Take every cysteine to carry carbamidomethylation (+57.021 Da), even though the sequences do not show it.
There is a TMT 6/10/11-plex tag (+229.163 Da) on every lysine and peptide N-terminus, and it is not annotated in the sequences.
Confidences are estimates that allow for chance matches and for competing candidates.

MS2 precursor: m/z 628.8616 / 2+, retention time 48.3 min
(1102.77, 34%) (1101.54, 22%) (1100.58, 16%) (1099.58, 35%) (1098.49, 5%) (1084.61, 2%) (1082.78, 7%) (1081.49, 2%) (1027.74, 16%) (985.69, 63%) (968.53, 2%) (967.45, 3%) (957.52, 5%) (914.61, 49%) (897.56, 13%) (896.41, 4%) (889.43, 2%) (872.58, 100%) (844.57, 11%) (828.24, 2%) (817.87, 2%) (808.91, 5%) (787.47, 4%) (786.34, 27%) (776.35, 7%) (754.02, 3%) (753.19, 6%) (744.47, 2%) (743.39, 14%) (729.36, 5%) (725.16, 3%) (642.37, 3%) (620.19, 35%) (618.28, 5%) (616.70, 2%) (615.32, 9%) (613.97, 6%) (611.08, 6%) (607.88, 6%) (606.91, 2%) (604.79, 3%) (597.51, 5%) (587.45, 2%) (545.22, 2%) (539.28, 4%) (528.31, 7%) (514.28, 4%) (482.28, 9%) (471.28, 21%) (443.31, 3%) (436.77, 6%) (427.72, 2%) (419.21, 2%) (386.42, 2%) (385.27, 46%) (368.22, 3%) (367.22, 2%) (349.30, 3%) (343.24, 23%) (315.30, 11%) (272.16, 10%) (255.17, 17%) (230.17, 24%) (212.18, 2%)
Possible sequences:
* LQGSQELPR (prob. 99%)
Chemical formula: C51[13C]4H94N15[15N]O17; Theoretical neutral mass: 1255.7087 Da; Error: -0.1 ppm; Explained intensity: 62%; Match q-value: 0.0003; Measured neutral mass: 1255.709 Da; Residues whose order the peaks leave open: P8-R9
Annotated peaks:
  255.17 y2-17
  272.16 y2
  315.30 a1
  343.24 b1
  367.22 y3-18
  368.22 y3-17
  385.27 y3
  386.42 y3 iso1
  443.31 a2
  471.28 b2
  514.28 y4
  528.31 b3
  615.32 b4
  620.19 precursor-18^2+
  642.37 y5
  729.36 y6
  743.39 b5
  744.47 b5 iso1
  786.34 y7
  787.47 y7 iso1
  872.58 b6
  896.41 y8-18
  914.61 y8
  957.52 a7
  967.45 b7-18
  985.69 b7

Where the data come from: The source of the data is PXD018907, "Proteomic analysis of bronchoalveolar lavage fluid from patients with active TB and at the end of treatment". The sample is from Homo sapiens. Exploratory study of the host proteome in bronchoalveolar lavage fluid supernatant from tuberculosis patients, comparing active pretreatment TB cases with clinically cured patients at the end of standard 6-month therapy (one of whom later relapsed). All ten patient samples were multiplexed in a single TMT 10-plex set and fractionated into 10 fractions before LC-MS. Digestion enzyme: trypsin. Mass spectrometer Orbitrap Fusion Lumos, fragmentation CID. Fragments were measured at unit resolution, so match them within 0.5 m/z.